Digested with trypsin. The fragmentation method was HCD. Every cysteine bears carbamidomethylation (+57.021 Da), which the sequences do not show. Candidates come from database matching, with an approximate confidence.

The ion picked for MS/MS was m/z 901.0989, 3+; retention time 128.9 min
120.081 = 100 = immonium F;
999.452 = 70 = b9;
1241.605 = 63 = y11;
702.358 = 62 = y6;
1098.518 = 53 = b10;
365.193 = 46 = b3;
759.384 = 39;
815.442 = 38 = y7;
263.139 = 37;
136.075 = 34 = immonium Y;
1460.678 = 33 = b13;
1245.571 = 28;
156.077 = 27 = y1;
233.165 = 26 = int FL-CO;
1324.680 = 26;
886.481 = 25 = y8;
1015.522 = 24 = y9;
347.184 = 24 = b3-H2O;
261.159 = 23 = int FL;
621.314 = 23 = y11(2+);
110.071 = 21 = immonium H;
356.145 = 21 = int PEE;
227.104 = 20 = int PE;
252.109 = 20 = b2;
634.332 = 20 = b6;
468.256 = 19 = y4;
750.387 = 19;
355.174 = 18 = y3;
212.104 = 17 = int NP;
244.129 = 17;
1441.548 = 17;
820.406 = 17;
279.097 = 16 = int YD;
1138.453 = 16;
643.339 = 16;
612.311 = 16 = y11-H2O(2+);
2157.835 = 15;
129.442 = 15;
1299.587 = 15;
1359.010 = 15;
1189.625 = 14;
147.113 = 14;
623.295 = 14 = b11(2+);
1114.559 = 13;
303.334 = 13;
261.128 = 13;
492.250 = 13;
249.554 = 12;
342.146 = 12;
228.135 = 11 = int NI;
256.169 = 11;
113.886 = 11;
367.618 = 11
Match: HNIPTASYDVFTNPEEAISFLQAH - confident, 99%
Modifications: none
Error: -2.6 ppm
Bonds covered: 14 of 23
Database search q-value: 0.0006
Peptide ends: one end was not made by the enzyme
Residues the ladder does not order: H1-N2, P4-A6, S7-D9, T12-N13, P14-E15, S19-F20, Q22-A23